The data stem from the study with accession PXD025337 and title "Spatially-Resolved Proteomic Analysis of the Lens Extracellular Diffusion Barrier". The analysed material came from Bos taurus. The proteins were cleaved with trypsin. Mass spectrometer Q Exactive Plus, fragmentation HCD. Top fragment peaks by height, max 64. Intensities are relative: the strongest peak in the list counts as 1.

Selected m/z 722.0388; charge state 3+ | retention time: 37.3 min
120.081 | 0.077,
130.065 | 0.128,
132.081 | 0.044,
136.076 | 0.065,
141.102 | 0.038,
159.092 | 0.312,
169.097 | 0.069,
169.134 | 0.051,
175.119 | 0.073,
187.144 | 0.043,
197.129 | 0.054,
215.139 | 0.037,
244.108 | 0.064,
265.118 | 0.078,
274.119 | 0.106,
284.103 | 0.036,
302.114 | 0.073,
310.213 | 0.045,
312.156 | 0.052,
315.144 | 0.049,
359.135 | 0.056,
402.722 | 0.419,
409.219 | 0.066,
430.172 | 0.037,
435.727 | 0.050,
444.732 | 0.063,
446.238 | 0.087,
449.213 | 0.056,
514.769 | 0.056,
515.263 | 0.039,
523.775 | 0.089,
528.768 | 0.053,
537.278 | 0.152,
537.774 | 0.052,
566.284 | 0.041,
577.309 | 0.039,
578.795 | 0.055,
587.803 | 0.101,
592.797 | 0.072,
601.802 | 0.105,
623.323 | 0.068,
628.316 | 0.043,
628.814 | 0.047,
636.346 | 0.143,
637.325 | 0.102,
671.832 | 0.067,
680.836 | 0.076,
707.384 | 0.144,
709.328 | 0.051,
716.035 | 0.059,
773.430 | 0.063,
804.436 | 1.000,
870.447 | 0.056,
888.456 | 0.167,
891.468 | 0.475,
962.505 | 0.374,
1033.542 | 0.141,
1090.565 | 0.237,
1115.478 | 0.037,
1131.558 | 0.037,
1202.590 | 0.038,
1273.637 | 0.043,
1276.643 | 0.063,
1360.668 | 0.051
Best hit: EYRKPVDWGAASPAVQSFR - 99%
Modified residues: none; Monoisotopic mass: 2163.0861 Da; Error: +3.9 ppm; Matched intensity: 88%; Bonds covered: 14 of 18; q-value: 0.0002; Species: Bos taurus; Order taken from the database: E1-R3, P5-V6, S17-F18
Fragment assignments:
m/z 175.119: y1
m/z 409.219: y3
m/z 537.278: y4
m/z 636.346: y5
m/z 707.384: y6
m/z 804.436: y7
m/z 402.722: y7(2+)
m/z 891.468: y8
m/z 446.238: y8(2+)
m/z 962.505: y9
m/z 1033.542: y10
m/z 1090.565: y11
m/z 1276.643: y12
m/z 449.213: b3
m/z 577.309: b4
m/z 773.430: b6
m/z 888.456: b7
m/z 444.732: b7(2+)
m/z 537.774: b8(2+)
m/z 1131.558: b9
m/z 566.284: b9(2+)
m/z 1202.590: b10
m/z 601.802: b10(2+)
m/z 1273.637: b11
m/z 637.325: b11(2+)
m/z 1360.668: b12
m/z 680.836: b12(2+)
m/z 870.447: b7-H2O
m/z 435.727: b7-H2O(2+)
m/z 528.768: b8-H2O(2+)
m/z 592.797: b10-H2O(2+)
m/z 628.316: b11-H2O(2+)
m/z 671.832: b12-H2O(2+)
m/z 265.118: a2
m/z 716.035: precursor-H2O(3+)
m/z 141.102: internal PA-CO
m/z 169.097: internal PA
m/z 169.134: internal PV-CO
m/z 197.129: internal PV
m/z 244.108: internal WG
m/z 274.119: internal DW-CO
m/z 302.114: internal DW
m/z 312.156: internal PVD
m/z 315.144: internal WGA
m/z 359.135: internal DWG
m/z 430.172: internal DWGA
m/z 120.081: imm F
m/z 136.076: imm Y
m/z 159.092: imm W
m/z 628.814: b11-H2O(2+) M+1